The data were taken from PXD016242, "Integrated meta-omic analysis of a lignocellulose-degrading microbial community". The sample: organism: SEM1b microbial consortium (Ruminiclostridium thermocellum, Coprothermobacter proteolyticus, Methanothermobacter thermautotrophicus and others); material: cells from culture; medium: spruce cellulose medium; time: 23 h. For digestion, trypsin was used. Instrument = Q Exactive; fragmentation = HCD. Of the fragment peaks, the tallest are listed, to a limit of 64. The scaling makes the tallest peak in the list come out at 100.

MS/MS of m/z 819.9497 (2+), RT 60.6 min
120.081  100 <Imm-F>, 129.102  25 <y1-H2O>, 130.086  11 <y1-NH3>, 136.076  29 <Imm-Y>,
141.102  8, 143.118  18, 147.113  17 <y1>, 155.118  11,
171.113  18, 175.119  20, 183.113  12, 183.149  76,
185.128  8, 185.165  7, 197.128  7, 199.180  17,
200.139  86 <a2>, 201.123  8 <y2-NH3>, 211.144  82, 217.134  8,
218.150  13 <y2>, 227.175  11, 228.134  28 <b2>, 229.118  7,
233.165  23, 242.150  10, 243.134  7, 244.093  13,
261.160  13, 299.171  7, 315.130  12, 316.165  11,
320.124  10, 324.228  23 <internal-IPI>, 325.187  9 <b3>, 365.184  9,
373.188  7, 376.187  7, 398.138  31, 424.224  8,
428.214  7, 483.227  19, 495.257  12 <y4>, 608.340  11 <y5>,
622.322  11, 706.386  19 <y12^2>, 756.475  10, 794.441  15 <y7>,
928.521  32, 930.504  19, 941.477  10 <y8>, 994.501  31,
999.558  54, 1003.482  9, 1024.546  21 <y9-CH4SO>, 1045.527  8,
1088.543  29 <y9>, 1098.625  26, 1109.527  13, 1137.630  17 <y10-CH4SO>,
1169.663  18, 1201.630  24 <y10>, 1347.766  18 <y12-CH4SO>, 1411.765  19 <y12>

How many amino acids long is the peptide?
Residues: 14.

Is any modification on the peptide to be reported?
Affirmative: oxidation on M7.

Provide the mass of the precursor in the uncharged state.
Applying (m/z − 1.00728) × 2 yields 1637.885 Da.

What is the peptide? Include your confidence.
NIPIIFM(+15.99)SVLNYAK
Confidence in the match: secure, 99%

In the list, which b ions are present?
b2 and b3.

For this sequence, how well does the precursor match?
A theoretical m/z of 819.9498 puts the error at -0.2 ppm.

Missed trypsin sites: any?
There are none.

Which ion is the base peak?
Peak at m/z 120.081, assigned Imm-F: the immonium ion of phenylalanine.